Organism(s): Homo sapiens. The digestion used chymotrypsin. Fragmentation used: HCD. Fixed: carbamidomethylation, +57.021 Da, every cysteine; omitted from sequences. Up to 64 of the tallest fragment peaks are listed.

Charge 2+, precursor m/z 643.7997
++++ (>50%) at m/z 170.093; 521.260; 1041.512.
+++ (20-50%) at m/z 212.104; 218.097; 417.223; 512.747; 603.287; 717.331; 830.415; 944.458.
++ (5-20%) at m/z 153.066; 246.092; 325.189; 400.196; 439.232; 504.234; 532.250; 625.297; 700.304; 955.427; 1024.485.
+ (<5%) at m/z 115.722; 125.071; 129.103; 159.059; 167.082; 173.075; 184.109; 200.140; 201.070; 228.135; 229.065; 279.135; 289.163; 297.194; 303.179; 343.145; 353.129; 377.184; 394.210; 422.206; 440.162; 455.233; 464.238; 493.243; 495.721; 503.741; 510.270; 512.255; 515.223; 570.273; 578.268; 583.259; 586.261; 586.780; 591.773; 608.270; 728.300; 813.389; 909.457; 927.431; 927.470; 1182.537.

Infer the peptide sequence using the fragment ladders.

The 2+ precursor at m/z 643.7997 corresponds to a neutral mass of 1285.585 Da.

y fragments, read from the C-terminus, starting with one water and one proton (19.018):
y2 289.163: +270.145 = possibly N + R (order not shown)
y3 417.223: +128.060 = Q
y4 532.250: +115.027 = D
y5 603.287: +71.037 = A
y6 717.331: +114.044 = N
y7 830.415: +113.084 = L/I
y8 944.458: +114.043 = N
y9 1041.512: +97.054 = P
From the final y ion to the full peptide (MH+): 245.08 = possibly M + N (order not shown)

From a start of one proton (1.007), the b ions read from the N-terminal end:
b2 246.092: +245.085 = possibly M + N (order not shown)
b3 343.145: +97.053 = P
b5 570.273: +227.128 = possibly A + R, or L/I + N, or Q + V (order not shown)

From these steps alone: {245.085}PNLNADQ{270.145}. Leu and Ile weigh the same, so both are written L.

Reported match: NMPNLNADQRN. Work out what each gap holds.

NM weighs 245.083, for the gap of 245.085.
RN weighs 270.144, for the gap of 270.145.
Its calculated mass is 1285.583 Da, and the precursor gives 1285.585.

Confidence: 99%
Explained peaks: internal-PN-CO at 184.11, internal-NL-CO at 200.14, internal-PN at 212.10, a(2) at 218.10, internal-NL at 228.14, b(2)-NH3 at 229.07, b(2) at 246.09, y(2) at 289.16, internal-PNL at 325.19, b(3) at 343.15, y(3)-NH3 at 400.20, y(3) at 417.22, internal-PNLN at 439.23, b(4)-NH3 at 440.16, internal-PNLNA at 510.27, y(9)-H2O^2 at 512.26, y(9)-NH3^2 at 512.75, y(4)-NH3 at 515.22, y(9)^2 at 521.26, y(4) at 532.25, b(5) at 570.27, y(10)-NH3^2 at 578.27, y(5)-NH3 at 586.26, y(10)^2 at 586.78, y(5) at 603.29, internal-PNLNAD at 625.30, y(6)-NH3 at 700.30, y(6) at 717.33, y(7)-NH3 at 813.39, y(7) at 830.42, y(8)-NH3 at 927.43, y(8) at 944.46, y(9)-NH3 at 1024.49, y(9) at 1041.51